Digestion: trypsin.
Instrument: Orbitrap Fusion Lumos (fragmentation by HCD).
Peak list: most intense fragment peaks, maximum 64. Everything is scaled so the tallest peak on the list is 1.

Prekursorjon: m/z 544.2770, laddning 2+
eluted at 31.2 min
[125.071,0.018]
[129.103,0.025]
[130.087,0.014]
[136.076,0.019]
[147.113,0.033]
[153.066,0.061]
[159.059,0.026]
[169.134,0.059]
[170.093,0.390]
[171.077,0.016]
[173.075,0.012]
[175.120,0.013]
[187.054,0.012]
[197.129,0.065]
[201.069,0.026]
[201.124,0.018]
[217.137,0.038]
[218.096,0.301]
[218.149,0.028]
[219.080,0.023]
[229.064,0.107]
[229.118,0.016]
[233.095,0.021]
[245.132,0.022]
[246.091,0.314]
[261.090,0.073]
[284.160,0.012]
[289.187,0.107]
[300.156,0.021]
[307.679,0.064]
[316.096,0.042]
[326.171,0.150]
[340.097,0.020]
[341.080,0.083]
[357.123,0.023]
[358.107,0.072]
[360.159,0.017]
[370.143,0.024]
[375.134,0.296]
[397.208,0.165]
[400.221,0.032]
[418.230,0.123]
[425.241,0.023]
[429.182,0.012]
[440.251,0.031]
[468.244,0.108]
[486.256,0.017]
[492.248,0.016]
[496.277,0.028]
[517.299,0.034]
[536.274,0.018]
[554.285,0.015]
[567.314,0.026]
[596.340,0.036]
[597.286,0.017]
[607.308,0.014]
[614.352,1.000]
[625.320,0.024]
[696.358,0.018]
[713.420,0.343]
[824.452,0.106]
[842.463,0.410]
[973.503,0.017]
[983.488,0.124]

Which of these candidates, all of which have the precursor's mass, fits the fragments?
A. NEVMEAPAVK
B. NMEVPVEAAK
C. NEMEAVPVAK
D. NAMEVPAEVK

Answer: B
Ion matches (b and y): 4 for A, 12 for B, 5 for C and 2 for D.

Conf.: 99%
Explained peaks: 129.103 (y1-H2O) | 130.087 (y1-NH3) | 147.113 (y1) | 169.134 (internal-VP-CO) | 197.129 (internal-VP) | 201.124 (y2-NH3) | 218.096 (a2) | 218.149 (y2) | 229.064 (b2-NH3) | 229.118 (internal-EV) | 233.095 (internal-ME-CO) | 246.091 (b2) | 261.090 (internal-ME) | 289.187 (y3) | 300.156 (internal-VEA) | 307.679 (y6 2+) | 326.171 (internal-EVP) | 357.123 (b3-H2O) | 358.107 (b3-NH3) | 360.159 (internal-MEV) | 375.134 (b3) | 397.208 (internal-PVEA) | 400.221 (y4-H2O) | 418.230 (y4) | 425.241 (internal-EVPV) | 468.244 (internal-PVEAA) | 517.299 (y5) | 596.340 (y6-H2O) | 614.352 (y6) | 713.420 (y7) | 824.452 (y8-H2O) | 842.463 (y8) | 973.503 (y9)